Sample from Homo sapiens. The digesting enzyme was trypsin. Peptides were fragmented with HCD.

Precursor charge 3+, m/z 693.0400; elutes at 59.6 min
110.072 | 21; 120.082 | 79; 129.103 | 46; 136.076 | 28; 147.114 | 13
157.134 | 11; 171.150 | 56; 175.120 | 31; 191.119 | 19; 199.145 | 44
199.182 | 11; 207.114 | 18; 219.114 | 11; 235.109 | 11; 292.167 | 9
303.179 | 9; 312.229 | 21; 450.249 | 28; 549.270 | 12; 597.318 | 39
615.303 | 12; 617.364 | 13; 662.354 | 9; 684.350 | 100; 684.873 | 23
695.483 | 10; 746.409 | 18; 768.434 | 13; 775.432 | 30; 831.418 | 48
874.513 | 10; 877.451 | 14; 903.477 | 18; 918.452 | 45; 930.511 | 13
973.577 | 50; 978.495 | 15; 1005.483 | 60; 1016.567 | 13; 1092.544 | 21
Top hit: VVLLKAAYDVSSFSFFQR - fairly confident
Mods: none | Theoretical neutral mass: 2076.1044 Da | Precursor error: -3.0 ppm | Bonds covered: 12 of 17 | Protein match: Synaptobrevin homolog YKT6 (YKT6, O15498) | Organism: Homo sapiens | Observed mass: 2076.098 Da | Order not shown by the fragments: L4-A7, Y8-D9
Fragment ions:
mz,ion
120.082,Imm-F
136.076,Imm-Y
171.150,a2
175.120,y1
199.145,b2
207.114,internal AY-CO
235.109,internal AY
303.179,y2
312.229,b3
450.249,y3
597.318,y4
684.350,y5
695.483,b7
831.418,y6
918.452,y7
973.577,b9
1005.483,y8